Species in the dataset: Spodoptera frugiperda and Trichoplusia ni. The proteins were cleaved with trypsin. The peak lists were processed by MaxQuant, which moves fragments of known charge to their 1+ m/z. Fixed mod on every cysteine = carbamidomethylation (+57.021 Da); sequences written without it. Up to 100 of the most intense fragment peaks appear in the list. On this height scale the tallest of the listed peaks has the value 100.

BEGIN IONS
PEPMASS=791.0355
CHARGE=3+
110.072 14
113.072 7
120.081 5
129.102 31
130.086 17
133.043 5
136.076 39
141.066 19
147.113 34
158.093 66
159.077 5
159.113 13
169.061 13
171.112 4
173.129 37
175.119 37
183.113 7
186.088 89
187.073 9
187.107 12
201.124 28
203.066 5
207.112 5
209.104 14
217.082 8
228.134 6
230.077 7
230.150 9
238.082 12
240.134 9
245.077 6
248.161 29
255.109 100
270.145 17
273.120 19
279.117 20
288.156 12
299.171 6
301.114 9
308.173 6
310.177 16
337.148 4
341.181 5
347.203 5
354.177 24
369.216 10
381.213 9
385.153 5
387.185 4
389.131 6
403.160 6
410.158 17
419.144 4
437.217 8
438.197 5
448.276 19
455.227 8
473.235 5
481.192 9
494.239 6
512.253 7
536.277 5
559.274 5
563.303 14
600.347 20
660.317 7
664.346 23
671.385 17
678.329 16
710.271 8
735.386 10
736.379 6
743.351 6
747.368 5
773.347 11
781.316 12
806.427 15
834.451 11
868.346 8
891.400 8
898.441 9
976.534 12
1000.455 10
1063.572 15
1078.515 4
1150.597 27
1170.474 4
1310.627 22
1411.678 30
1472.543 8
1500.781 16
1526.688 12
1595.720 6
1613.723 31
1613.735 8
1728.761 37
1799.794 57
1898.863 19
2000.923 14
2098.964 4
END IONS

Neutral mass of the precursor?
That works out to 2370.085 Da: (m/z − 1.00728) × 3.

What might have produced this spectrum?
NASVTVADSDTCSSGLKDDSLTK
Match confidence: near certain, 99%

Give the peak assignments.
{"y1-H2O": 129.102, "y1-NH3": 130.086, "imm(C(cam))": 133.043, "int. AS-H2O": 141.066, "y1": 147.113, "a2": 158.093, "int. AS": 159.077, "int. SV-CO": 159.113, "b2-NH3": 169.061, "int. VA": 171.112, "int. VT-CO": 173.129, "int. VT-H2O": 183.113, "b2": 186.088, "int. AD": 187.073, "int. SV": 187.107, "int. VT": 201.124, "int. DS": 203.066, "int. DT": 217.082, "y2-H2O": 230.150, "y2": 248.161, "b3-H2O": 255.109, "int. SVT-H2O": 270.145, "b3": 273.120, "int. SVT": 288.156, "b4-H2O": 354.177, "int. TVAD": 387.185, "int. ADSD": 389.131, "int. DSDT": 419.144, "y4": 448.276, "b5-H2O": 455.227, "b5": 473.235, "y5": 563.303, "y6-H2O": 660.317, "y6": 678.329, "y7": 806.427, "y17-H2O(2+)": 891.400, "y9": 976.534, "y19(2+)": 1000.455, "y10": 1063.572, "y11": 1150.597, "y12": 1310.627, "y13": 1411.678, "y14": 1526.688, "y15-H2O": 1595.720, "y15": 1613.735, "y16": 1728.761, "y17": 1799.794, "y18": 1898.863, "y20": 2098.964}

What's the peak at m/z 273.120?
m/z 273.120 is identified as b3, representing the first 3 residues (NAS), charge 1+.

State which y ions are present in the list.
y1, y2, y4, y5, y6, y7, y9, y10, y11, y12, y13, y14, y15, y16, y17, y18, y19 and y20.